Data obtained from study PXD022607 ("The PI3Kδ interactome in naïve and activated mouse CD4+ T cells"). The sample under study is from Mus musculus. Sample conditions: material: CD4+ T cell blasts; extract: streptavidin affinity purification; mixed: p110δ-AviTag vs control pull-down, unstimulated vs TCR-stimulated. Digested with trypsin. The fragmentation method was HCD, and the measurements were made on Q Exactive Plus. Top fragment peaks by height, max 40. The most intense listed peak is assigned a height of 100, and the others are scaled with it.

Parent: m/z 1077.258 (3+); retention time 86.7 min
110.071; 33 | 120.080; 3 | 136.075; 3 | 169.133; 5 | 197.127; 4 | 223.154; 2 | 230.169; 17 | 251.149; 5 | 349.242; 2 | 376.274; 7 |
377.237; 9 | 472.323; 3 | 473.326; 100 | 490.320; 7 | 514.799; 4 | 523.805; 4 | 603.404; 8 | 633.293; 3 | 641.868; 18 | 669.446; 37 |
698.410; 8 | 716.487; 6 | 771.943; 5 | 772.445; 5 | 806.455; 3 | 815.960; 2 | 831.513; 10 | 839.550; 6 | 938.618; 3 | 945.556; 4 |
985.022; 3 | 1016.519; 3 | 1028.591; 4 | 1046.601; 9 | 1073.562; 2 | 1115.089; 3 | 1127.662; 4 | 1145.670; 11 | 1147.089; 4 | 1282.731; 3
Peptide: [+229.1629]-FILLDNTVHLFSM[+15.9949]EGSIEVGIPVPK[+229.1629] [very likely]
Modifications: a TMT 6/10/11-plex tag on the N-terminus, oxidation on M13 and a TMT 6/10/11-plex tag on K25 | Monoisotopic mass: 3228.7874 Da | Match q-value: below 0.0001 | Species: Mus musculus | Measured neutral mass: 3228.752 Da | Order taken from the database: S12-E18, G20-I21, P22-V23
Ion assignments:
immonium H	110.07
immonium F	120.08
int. PV-28	169.13
int. PV	197.13
int. HL-28	223.15
intact tag	230.17
int. HL	251.15
a1	349.24
y1	376.27
b1	377.24
y2	473.33
b2	490.32
b3	603.40
b9(2+)	641.87
y4	669.45
b10(2+)	698.41
b4	716.49
b11(2+)	771.94
b11(2+) M+1	772.45
b12-18(2+)	806.46
b5	831.51
y6	839.55
y7	938.62
b6	945.56
b16-18(2+)	1016.52
b7-18	1028.59
b7	1046.60
b17-17(2+)	1073.56
b8-18	1127.66
b8	1145.67
b9	1282.73